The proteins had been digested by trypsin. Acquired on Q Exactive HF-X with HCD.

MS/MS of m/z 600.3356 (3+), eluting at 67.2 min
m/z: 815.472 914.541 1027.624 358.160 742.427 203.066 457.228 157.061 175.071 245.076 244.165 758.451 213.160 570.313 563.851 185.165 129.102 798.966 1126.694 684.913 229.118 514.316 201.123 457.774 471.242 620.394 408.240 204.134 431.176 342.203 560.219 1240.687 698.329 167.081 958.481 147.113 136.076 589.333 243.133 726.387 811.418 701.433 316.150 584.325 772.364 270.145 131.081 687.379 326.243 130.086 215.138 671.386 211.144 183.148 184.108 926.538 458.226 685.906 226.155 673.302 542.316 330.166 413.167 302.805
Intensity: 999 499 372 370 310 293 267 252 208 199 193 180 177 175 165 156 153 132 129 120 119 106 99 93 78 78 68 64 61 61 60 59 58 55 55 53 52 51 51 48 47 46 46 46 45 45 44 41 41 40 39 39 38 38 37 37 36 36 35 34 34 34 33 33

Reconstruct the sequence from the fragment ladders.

The 3+ precursor at m/z 600.3356 corresponds to a neutral mass of 1797.985 Da.

y series, C-terminal residue first, counted from water plus a proton (19.018):
y1 147.113: +128.095 = K
y2 244.165: +97.052 = P
y(n) 701.433: +457.268 = a gap that this step does not resolve
y(n) 758.451: +57.018 = G
y(n) 815.472: +57.021 = G
y(n) 914.541: +99.069 = V
y(n) 1027.624: +113.083 = L/I
y(n) 1126.694: +99.070 = V
Taking the last y ion from MH+ leaves 672.30 = a gap that this step does not resolve

b ladder as read from the N-terminus, with a proton (1.007) as the base:
b2 203.066: +202.059 = possibly A + M, or C + V, or D + S (order not shown)
b3 316.150: +113.084 = L/I
b4 431.176: +115.026 = D
b5 560.219: +129.043 = E
b6 673.302: +113.083 = L/I
b7 772.364: +99.062 = V

From these steps alone: [202.059]LDELVLVGG[457.268]PK. Mass does not tell L from I, so L stands for either.

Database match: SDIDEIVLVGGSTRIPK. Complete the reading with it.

The gap of 202.059 is SD, calculated 202.059.
The gap of 457.268 is STRI, calculated 457.265.
The peptide's calculated mass is 1797.984 Da.

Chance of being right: 0.99
Peak identities:
  147.11 y1 +K
  244.17 y2 +P
  701.43 y6
  758.45 y7 +G
  815.47 y8 +G
  408.24 y8++
  914.54 y9 +V
  457.77 y9++
  1027.62 y10 +L
  514.32 y10++
  1126.69 y11 +V
  563.85 y11++
  620.39 y12++ +I
  684.91 y13++ +E
  742.43 y14++ +D
  798.97 y15++ +I
  203.07 b2 +SD
  316.15 b3 +I
  431.18 b4 +D
  560.22 b5 +E
  673.30 b6 +I
  772.36 b7 +V
  129.10 y1-H2O
  130.09 y1-NH3
  226.16 y2-H2O
  413.17 b4-H2O
  175.07 a2
  183.15 internal IP-CO
  185.17 internal IV-CO
  201.12 internal DI-CO
  211.14 internal IP
  213.16 internal IV
  215.14 internal EI-CO
  229.12 internal DI
  243.13 internal EI
  245.08 internal DE
  326.24 internal IVL
  342.20 internal EIV
  358.16 internal IDE
  457.23 internal DEIV
  471.24 internal IDEI